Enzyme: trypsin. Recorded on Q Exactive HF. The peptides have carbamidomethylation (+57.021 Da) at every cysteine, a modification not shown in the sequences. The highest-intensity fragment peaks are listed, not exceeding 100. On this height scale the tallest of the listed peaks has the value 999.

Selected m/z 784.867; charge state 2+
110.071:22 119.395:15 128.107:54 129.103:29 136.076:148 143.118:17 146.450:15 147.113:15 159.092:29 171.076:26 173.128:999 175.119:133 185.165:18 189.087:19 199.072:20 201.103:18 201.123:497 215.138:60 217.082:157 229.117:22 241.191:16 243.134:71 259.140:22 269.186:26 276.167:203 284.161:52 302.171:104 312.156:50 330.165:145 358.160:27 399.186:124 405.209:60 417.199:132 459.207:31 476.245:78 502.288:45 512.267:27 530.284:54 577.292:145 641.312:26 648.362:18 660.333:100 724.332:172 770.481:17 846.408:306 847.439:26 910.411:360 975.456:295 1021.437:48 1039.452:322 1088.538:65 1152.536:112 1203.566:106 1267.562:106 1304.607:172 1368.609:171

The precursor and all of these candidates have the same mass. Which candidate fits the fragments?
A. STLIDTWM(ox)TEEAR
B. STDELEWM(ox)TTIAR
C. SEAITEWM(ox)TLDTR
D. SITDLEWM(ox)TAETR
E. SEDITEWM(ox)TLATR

D - SITDLEWM(ox)TAETR. Ion matches (b and y): 6 for A, 2 for B, 4 for C, 15 for D and 3 for E.

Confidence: 99%
Marked peaks: y1 = 175.12; y2 = 276.17; y3 = 405.21; y4 = 476.25; y5 = 577.29; y6 = 724.33; y7 = 910.41; y8 = 1039.45; y9 = 1152.54; y10 = 1267.56; y11 = 1368.61; b2 = 201.12; b3 = 302.17; b4 = 417.20; b5 = 530.28; y2-NH3 = 259.14; y6-CH4SO = 660.33; y7-CH4SO = 846.41; y8-CH4SO = 975.46; y8-H2O = 1021.44; y9-CH4SO = 1088.54; y10-CH4SO = 1203.57; y11-CH4SO = 1304.61; b3-H2O = 284.16; b4-H2O = 399.19; b5-H2O = 512.27; b6-H2O = 641.31; a2 = 173.13; a5 = 502.29; int(TD-CO) = 189.09; int(TD-H2O) = 199.07; int(IT) = 215.14; int(TD) = 217.08; int(DL) = 229.12; int(LE) = 243.13; int(ITD-H2O) = 312.16; int(ITD) = 330.17; int(DLE) = 358.16; int(TDLE) = 459.21; W immonium = 159.09